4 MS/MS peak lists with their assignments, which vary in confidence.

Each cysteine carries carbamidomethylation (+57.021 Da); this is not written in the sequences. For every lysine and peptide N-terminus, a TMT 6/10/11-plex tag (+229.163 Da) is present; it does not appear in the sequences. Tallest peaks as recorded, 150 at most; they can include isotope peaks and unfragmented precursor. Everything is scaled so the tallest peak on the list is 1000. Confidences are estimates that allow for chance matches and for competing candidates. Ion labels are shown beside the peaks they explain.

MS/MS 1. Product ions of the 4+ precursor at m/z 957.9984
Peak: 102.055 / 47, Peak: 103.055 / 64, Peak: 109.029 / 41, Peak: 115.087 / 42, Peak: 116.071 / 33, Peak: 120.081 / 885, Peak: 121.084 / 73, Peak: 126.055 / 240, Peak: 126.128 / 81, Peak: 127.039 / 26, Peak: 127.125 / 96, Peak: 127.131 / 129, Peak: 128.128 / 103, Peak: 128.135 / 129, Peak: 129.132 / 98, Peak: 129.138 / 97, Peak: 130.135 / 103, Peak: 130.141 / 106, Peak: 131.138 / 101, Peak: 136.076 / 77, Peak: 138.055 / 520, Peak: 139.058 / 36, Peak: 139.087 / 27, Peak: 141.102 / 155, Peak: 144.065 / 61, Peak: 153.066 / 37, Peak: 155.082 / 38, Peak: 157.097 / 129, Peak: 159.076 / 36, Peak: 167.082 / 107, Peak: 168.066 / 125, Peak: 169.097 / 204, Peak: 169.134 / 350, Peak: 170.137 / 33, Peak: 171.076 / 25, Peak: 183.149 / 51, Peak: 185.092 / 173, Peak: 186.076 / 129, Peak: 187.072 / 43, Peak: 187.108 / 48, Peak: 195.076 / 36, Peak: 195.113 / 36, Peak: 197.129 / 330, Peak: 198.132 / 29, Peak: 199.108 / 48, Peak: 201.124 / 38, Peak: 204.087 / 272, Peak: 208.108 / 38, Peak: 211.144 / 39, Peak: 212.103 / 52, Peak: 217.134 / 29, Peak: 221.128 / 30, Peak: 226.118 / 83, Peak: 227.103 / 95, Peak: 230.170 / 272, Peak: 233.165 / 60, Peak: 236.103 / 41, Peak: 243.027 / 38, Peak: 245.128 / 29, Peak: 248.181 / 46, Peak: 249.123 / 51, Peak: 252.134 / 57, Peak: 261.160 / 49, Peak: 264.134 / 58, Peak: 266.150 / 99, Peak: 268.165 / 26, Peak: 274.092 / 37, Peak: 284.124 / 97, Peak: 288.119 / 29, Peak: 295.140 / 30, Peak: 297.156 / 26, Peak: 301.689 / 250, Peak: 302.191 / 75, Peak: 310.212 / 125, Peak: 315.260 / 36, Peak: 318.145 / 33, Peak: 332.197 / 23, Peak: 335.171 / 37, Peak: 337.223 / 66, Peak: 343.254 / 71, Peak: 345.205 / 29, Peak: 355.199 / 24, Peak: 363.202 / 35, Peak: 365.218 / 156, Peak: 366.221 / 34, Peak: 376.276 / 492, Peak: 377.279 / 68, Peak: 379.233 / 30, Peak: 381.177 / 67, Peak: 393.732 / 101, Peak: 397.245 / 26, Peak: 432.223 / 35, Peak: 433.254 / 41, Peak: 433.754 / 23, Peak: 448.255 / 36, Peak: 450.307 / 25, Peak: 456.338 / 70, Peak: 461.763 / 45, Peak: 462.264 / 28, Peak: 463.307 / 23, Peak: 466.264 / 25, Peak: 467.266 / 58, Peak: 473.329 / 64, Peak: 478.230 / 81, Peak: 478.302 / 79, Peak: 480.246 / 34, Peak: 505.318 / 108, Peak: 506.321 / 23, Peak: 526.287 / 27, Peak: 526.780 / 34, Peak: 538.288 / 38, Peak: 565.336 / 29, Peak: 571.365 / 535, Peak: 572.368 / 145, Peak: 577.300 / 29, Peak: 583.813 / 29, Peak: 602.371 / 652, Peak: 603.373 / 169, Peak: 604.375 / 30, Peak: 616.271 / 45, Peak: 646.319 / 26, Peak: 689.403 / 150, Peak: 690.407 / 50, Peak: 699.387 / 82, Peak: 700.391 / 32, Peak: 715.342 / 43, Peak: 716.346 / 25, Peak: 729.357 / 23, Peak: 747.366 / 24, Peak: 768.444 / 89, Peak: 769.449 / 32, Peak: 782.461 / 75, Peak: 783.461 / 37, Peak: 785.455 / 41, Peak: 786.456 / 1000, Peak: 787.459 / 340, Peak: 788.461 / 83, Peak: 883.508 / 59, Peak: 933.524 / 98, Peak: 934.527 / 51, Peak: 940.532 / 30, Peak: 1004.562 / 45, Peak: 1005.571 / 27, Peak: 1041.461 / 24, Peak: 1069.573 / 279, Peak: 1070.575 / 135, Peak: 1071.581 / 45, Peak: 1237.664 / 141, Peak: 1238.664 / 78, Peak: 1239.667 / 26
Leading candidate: no confident match

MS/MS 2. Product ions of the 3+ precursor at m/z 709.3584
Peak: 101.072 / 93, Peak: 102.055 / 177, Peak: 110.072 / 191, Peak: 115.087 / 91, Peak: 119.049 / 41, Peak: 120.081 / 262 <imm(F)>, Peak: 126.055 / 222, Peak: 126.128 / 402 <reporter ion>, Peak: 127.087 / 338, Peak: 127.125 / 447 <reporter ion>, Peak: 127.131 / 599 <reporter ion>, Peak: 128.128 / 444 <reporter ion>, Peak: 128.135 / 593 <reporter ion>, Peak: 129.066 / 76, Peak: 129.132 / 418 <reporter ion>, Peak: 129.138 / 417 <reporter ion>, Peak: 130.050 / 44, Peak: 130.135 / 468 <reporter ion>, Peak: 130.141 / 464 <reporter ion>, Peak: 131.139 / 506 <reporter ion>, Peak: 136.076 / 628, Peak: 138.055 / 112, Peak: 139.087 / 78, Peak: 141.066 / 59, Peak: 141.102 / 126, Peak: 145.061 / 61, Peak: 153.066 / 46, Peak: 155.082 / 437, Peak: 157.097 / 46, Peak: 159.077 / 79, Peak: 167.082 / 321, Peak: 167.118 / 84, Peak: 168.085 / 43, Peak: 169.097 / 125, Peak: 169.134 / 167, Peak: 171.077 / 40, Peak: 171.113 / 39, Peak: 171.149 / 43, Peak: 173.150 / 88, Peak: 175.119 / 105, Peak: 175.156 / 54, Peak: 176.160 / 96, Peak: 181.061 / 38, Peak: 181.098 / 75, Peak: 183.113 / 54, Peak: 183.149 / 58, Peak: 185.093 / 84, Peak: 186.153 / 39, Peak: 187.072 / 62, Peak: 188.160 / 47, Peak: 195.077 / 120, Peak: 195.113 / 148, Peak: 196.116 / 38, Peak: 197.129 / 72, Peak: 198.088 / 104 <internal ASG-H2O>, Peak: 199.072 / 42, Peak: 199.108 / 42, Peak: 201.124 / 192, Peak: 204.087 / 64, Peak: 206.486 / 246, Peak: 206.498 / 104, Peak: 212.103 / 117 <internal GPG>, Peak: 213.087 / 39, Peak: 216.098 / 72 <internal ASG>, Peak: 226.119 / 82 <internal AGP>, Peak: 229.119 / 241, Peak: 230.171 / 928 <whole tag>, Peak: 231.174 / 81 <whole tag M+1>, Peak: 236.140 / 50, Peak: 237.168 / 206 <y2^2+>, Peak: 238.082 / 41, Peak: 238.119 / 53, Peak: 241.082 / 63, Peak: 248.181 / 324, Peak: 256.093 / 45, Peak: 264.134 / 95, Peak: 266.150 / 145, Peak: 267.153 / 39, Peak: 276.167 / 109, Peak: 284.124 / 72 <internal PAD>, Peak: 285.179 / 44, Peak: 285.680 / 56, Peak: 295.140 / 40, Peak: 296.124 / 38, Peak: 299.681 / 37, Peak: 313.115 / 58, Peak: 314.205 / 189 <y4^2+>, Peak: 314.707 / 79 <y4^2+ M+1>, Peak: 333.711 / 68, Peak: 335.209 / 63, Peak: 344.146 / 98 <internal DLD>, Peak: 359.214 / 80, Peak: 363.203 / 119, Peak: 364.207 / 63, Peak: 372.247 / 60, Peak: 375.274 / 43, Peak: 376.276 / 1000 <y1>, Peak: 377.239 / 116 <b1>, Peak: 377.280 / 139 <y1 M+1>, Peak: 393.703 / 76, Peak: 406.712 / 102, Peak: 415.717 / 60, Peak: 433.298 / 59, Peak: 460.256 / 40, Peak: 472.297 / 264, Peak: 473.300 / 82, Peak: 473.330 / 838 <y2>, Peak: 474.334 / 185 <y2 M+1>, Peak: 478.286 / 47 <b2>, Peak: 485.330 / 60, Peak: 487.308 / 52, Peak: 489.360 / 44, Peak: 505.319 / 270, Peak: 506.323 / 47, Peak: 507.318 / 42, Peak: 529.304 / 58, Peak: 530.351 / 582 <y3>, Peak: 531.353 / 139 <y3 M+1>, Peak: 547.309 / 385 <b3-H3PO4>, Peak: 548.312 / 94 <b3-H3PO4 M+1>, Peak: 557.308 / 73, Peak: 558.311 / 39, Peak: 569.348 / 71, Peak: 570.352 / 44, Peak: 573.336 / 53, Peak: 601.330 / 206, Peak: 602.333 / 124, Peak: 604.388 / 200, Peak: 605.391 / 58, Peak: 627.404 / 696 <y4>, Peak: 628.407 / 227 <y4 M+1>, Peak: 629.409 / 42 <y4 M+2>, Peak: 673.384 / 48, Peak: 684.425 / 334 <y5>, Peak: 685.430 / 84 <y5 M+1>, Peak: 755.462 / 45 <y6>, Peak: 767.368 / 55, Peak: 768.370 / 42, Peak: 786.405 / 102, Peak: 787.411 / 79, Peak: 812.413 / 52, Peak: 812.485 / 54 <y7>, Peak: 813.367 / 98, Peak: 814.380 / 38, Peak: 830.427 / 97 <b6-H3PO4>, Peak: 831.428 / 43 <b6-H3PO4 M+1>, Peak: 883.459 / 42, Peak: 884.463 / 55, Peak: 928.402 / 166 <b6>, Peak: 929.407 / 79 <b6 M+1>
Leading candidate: FTS(ph)PADLDASGAGPGPK
How sure: 0.98

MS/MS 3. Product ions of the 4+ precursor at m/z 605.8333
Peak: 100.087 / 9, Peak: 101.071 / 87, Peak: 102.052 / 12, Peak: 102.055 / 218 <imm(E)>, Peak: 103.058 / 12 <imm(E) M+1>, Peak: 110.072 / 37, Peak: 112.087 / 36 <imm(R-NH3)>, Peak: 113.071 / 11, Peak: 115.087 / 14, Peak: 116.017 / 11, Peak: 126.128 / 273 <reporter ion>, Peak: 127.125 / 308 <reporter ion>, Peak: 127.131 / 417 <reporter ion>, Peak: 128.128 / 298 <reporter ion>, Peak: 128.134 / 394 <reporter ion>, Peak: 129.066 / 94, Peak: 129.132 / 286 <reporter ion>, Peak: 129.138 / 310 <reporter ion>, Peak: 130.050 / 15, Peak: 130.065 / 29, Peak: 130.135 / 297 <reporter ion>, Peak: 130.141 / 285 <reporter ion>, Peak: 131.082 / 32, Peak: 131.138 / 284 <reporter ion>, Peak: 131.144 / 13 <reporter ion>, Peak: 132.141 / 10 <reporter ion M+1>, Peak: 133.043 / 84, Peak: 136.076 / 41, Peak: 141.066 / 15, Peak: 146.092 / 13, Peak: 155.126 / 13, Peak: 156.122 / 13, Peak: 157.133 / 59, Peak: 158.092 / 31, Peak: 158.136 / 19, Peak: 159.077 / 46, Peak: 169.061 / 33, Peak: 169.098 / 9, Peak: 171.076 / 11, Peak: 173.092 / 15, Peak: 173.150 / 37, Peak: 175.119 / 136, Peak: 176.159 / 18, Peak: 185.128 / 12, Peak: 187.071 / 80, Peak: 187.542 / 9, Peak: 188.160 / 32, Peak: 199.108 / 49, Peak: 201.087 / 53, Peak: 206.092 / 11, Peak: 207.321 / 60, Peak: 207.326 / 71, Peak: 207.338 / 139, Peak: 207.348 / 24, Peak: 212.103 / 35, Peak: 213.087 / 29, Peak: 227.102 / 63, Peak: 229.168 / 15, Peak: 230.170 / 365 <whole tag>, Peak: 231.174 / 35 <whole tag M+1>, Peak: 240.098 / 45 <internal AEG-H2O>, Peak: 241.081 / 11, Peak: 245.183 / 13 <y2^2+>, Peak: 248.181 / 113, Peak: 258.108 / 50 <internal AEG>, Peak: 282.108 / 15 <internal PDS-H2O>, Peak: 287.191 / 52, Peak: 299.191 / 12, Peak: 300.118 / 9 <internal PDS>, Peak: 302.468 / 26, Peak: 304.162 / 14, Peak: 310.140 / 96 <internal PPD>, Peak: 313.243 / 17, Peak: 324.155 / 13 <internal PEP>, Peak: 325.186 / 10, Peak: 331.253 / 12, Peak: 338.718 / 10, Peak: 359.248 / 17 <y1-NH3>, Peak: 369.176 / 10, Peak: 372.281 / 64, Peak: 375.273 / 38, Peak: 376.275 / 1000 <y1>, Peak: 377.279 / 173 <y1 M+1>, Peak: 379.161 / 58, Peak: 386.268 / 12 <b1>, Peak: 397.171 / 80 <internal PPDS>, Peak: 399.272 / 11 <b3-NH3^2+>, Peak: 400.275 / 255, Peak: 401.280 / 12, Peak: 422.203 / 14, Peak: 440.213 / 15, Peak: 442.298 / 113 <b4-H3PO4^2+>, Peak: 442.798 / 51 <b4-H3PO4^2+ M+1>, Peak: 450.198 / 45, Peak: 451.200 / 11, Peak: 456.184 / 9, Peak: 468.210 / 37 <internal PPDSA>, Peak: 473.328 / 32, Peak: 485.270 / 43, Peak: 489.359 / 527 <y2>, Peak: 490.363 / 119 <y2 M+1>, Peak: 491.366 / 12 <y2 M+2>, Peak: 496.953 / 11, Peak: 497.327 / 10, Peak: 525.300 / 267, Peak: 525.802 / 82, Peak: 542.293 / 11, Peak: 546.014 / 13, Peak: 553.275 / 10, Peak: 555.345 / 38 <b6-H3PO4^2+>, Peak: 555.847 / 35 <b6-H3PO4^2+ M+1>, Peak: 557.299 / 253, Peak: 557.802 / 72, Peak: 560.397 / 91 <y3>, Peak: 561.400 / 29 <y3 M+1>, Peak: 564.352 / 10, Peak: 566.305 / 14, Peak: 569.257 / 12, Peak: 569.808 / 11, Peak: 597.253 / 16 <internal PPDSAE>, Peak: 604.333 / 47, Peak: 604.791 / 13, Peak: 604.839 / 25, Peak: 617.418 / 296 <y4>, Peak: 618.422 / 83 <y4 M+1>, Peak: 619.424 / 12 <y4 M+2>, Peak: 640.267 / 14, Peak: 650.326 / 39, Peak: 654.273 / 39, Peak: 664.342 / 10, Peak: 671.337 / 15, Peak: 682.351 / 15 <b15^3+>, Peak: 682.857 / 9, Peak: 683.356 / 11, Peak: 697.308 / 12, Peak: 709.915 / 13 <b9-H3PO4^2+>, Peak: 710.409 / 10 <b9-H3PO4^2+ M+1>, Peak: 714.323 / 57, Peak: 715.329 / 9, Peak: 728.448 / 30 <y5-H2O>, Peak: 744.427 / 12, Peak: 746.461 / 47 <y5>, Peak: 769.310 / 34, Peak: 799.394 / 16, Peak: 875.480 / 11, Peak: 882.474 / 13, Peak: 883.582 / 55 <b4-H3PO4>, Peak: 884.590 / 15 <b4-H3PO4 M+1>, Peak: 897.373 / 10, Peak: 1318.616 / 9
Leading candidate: RKAS(ph)PEPPDSAEGALK
How sure: 0.99

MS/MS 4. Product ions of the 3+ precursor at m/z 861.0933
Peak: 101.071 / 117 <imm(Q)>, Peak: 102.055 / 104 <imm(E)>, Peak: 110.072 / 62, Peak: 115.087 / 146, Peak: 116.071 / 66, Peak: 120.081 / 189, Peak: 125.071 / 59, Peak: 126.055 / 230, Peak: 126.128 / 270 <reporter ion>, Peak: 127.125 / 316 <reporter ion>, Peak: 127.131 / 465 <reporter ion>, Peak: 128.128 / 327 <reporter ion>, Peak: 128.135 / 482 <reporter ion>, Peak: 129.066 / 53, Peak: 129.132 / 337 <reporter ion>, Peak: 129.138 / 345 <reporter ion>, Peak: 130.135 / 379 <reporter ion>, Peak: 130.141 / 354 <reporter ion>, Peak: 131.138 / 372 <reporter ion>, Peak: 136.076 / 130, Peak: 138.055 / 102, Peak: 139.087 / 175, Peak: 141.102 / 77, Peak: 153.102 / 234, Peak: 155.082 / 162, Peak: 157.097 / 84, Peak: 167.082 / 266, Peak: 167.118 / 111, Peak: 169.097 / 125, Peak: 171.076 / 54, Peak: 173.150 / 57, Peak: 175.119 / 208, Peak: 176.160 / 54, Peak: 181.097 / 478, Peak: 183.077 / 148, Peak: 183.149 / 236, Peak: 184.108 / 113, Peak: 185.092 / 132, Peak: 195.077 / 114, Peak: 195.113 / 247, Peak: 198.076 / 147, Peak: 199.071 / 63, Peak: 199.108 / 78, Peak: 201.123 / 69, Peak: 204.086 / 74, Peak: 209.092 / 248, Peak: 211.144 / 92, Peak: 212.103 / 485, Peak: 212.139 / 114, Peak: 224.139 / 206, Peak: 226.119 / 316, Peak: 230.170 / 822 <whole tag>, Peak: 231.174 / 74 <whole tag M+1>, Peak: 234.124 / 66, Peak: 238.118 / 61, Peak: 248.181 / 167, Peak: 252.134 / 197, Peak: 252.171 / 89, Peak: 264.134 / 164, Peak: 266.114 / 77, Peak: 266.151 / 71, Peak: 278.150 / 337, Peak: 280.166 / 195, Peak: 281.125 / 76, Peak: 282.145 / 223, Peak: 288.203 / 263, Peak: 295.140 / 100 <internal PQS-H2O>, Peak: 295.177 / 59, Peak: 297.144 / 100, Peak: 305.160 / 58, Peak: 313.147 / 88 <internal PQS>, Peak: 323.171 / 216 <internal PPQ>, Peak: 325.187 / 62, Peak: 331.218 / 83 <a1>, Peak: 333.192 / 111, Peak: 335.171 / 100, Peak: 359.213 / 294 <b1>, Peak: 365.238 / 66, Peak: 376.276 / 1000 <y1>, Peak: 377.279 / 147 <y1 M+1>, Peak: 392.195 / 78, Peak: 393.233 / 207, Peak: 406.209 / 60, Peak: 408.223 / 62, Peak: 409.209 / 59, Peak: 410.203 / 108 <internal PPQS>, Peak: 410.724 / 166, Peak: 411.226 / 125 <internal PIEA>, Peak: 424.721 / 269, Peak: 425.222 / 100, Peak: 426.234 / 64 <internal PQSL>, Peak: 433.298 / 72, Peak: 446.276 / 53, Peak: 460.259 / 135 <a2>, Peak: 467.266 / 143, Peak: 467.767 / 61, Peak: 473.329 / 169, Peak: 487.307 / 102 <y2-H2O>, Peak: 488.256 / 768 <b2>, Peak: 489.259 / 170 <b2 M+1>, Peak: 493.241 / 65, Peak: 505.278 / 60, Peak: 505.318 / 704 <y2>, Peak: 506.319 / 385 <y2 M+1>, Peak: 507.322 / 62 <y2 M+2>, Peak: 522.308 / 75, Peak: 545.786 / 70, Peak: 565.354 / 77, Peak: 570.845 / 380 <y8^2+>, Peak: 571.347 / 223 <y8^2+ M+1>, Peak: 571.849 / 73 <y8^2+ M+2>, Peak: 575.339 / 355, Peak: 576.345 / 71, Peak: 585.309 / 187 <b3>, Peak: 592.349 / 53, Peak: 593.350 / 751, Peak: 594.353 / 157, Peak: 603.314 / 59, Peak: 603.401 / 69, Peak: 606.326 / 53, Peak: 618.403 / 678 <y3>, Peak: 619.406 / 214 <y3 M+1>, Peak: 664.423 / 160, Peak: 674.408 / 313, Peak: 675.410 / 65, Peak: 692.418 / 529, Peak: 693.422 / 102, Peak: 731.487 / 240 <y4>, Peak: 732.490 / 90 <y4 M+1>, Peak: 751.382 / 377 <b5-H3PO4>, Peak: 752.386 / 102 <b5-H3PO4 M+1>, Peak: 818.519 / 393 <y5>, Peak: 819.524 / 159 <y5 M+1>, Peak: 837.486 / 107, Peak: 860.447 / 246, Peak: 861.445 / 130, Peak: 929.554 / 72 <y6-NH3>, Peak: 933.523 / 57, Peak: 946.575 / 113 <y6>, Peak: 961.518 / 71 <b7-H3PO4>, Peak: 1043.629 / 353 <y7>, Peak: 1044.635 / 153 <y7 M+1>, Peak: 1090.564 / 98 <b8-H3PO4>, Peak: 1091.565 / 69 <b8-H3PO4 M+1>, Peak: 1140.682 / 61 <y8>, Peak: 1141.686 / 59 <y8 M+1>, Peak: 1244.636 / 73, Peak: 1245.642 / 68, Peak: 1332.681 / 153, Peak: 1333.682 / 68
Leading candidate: EEPPS(ph)PIEAT(ph)PPQSLLEK isolated at M+1
How sure: 0.99

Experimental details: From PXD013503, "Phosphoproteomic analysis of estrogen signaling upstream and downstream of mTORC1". The sample is from Homo sapiens. Acquisition was done on Q Exactive.